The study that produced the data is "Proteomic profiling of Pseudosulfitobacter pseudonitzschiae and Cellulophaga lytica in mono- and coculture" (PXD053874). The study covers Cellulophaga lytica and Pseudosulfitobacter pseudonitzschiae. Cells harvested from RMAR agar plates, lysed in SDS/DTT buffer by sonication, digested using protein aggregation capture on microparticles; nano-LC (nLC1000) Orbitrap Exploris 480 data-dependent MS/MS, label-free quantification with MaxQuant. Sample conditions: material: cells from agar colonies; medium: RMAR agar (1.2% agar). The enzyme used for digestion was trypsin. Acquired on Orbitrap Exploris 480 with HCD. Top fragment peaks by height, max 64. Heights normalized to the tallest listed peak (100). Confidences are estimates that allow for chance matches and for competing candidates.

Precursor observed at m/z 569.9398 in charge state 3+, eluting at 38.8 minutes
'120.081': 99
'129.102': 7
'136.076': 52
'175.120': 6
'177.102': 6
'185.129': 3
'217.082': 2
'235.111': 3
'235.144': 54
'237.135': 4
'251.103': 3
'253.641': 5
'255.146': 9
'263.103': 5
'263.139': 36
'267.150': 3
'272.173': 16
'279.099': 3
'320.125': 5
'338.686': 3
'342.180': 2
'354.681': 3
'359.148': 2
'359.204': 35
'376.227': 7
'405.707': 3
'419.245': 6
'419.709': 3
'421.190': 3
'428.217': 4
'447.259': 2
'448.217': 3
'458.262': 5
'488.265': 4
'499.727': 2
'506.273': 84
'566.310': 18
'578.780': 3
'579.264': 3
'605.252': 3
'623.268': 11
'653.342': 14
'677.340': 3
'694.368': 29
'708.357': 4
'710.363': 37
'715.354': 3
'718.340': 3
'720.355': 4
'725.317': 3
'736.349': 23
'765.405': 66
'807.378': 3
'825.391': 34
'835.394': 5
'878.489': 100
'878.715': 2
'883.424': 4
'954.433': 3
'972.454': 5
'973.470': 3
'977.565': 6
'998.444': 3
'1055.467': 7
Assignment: YDKSELFDGFFSPR (confidence 99%)
Molecular formula: C80H110N18O24; Calculated monoisotopic mass: 1706.7940 Da; Precursor error: +2.1 ppm; Explained intensity: 55%; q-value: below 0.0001; From protein: TonB-dependent receptor (Celly_1047, F0RES1); Organism: Cellulophaga lytica; Neutral mass: 1706.798 Da; Stretches of unproven order: Y1-D2, K3-E5
Ion assignments:
y_1: 175.120
y_2: 272.173
y_3: 359.204
y_4: 506.273
y_4++: 253.641
y_5: 653.342
y_6: 710.363
y_7: 825.391
y_8: 972.454
y_12++: 715.354
b_2: 279.099
b_5: 623.268
b_6: 736.349
b_7: 883.424
b_8: 998.444
b_8++: 499.727
b_9: 1055.467
y_2-NH3: 255.146
y_3-NH3: 342.180
y_4-H2O: 488.265
y_7-H2O: 807.378
y_8-H2O: 954.433
b_5-H2O: 605.252
b_6-H2O: 718.340
a_2: 251.103
a_6: 708.357
int(SE): 217.082
int(FD): 263.103
int(FDG): 320.125
int(KSEL): 458.262
immonium F: 120.081
immonium Y: 136.076